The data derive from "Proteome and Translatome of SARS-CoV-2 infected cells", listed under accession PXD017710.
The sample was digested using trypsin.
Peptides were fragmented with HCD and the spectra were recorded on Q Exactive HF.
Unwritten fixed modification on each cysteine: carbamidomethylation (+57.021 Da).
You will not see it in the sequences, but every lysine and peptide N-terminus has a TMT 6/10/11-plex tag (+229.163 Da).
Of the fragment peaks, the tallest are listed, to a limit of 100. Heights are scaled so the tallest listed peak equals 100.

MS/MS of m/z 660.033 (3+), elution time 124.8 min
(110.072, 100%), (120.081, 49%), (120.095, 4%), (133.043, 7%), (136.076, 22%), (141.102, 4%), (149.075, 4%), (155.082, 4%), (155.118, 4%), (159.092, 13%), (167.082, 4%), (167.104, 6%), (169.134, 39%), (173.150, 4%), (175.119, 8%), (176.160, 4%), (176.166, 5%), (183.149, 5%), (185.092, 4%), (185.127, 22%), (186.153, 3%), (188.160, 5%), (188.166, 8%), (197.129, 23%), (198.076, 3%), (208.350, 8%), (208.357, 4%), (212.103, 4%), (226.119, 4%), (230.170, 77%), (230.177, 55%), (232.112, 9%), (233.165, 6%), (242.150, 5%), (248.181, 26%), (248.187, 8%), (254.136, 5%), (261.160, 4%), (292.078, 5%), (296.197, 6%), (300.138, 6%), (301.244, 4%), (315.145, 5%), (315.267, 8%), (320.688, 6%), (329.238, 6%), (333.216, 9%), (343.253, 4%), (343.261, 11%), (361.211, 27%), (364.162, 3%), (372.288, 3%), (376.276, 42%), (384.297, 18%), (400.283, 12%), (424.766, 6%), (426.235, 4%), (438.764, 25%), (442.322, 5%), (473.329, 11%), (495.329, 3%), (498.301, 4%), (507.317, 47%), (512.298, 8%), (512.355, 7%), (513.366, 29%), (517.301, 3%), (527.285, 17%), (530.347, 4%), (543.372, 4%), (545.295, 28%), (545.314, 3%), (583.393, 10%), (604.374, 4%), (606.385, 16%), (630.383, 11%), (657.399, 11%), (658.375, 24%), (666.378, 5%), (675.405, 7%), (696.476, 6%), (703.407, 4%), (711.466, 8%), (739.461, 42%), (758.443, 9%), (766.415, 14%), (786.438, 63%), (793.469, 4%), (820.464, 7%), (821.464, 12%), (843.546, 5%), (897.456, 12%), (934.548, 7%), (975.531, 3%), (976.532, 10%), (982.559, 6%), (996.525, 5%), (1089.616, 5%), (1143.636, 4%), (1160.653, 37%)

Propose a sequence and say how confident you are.
#1 MPSLQPVVMCVMK - very strong, 99%

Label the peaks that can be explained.
133.043 [imm(C(cam))], 230.170 [whole tag], 296.197 [int PVV], 333.216 [a1], 361.211 [b1], 376.276 [y1], 426.235 [int PSLQ], 507.317 [y2], 517.301 [a3], 527.285 [b3-18], 545.295 [b3], 606.385 [y3], 630.383 [a4], 658.375 [b4], 758.443 [a5], 766.415 [y4], 786.438 [b5], 897.456 [y5], 982.559 [b7], 996.525 [y6]

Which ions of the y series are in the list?
y1, y2, y3, y4, y5 and y6.

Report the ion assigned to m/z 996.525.
m/z 996.525 = y6; the last 6 residues (VMCVMK), charge 1+.